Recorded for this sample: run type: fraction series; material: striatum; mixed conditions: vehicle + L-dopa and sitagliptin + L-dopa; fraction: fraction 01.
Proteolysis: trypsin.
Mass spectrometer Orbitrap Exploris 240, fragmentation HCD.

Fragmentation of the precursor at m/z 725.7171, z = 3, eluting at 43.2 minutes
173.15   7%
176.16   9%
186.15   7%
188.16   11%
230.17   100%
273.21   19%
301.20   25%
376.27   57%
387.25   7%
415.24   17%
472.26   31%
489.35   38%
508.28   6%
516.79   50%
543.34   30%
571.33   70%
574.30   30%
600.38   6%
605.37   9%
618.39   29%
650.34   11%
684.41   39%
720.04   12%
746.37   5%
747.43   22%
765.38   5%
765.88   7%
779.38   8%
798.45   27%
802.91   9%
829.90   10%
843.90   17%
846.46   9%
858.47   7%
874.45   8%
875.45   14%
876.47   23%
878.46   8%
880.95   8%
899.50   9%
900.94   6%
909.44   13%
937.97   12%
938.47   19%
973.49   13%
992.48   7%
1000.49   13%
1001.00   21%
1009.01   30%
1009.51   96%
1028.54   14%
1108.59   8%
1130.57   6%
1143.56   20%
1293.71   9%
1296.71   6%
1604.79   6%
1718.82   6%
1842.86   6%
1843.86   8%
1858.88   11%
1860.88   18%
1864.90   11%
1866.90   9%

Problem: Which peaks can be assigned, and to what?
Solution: [(230.17, "intact tag"), (273.21, "a1+"), (301.20, "b1+"), (376.27, "y1+"), (387.25, "a2+"), (415.24, "b2+"), (472.26, "b3+"), (489.35, "y2+"), (508.28, "y6-NH3++"), (516.79, "y6++"), (543.34, "a4+"), (571.33, "b4+"), (574.30, "y7++"), (600.38, "y3-H2O+"), (618.39, "y3+"), (650.34, "b10++"), (684.41, "b5+"), (720.04, "precursor-NH3+++"), (746.37, "y10++"), (747.43, "y4+"), (779.38, "b12++"), (798.45, "b6+"), (802.91, "y11++"), (843.90, "b13++"), (876.47, "y5+"), (880.95, "y13++"), (899.50, "b7+"), (937.97, "y14++"), (938.47, "y14++ iso1"), (1028.54, "b8+"), (1130.57, "y7-NH3+"), (1143.56, "b9+"), (1604.79, "y11+")]

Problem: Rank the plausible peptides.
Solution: [TMT6plex]-ANGVLNTEDREEEIK[TMT6plex]
Conf.: secure, 99%

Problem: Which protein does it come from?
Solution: ERC protein 2 (Erc2, Q6PH08), residues 406 to 420.

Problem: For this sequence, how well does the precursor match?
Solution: The error is -13.3 ppm relative to the theoretical m/z of 725.7268.